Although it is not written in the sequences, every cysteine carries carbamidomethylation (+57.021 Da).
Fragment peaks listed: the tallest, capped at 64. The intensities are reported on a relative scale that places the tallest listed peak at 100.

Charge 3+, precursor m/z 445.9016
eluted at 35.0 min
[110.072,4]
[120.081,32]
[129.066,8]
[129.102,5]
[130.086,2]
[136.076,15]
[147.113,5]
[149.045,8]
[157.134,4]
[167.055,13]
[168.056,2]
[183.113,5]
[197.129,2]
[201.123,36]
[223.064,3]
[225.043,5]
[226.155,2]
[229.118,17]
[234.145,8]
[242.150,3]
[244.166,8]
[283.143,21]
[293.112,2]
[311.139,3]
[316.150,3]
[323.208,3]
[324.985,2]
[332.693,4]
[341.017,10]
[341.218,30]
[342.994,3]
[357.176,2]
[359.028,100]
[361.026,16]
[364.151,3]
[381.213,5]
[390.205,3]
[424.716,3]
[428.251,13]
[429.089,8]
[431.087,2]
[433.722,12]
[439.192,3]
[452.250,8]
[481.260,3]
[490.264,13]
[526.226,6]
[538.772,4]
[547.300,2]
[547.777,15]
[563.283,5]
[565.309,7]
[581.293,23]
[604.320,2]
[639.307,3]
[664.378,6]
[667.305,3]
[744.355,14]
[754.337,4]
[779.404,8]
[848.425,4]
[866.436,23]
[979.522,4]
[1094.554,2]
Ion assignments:
- 110.072: immonium H
- 129.066: b(2)
- 129.102: y(1)-H2O
- 130.086: y(1)-NH3
- 147.113: y(1)
- 226.155: y(2)-H2O
- 242.150: b(3)
- 244.166: y(2)
- 316.150: int. DLS
- 323.208: y(3)-H2O
- 332.693: y(6)²⁺
- 341.218: y(3)
- 357.176: b(4)
- 390.205: y(7)²⁺
- 424.716: y(8)-H2O²⁺
- 428.251: y(4)
- 433.722: y(8)²⁺
- 439.192: int. SDVH
- 452.250: b(5)-H2O
- 481.260: y(9)-H2O²⁺
- 490.264: y(9)²⁺
- 538.772: y(10)-H2O²⁺
- 547.300: y(5)-H2O
- 547.777: y(10)²⁺
- 565.309: y(5)
- 604.320: y(11)²⁺
- 664.378: y(6)
- 779.404: y(7)
- 848.425: y(8)-H2O
- 866.436: y(8)
- 979.522: y(9)
- 1094.554: y(10)
Top hit: GALDLSDVHSPPK
How sure: 0.99
PTMs: none
Calculated monoisotopic mass: 1334.6830 Da
Precursor mass error: -0.0 ppm
Intensity explained: 36%
Backbone bonds with an ion: 11 of 12
Protein match: Centrosomal protein 43 (CEP43, O95684)
Organism: Homo sapiens
Observed mass: 1334.683 Da

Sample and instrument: Sample organism: Homo sapiens. Fragmentation technique: HCD.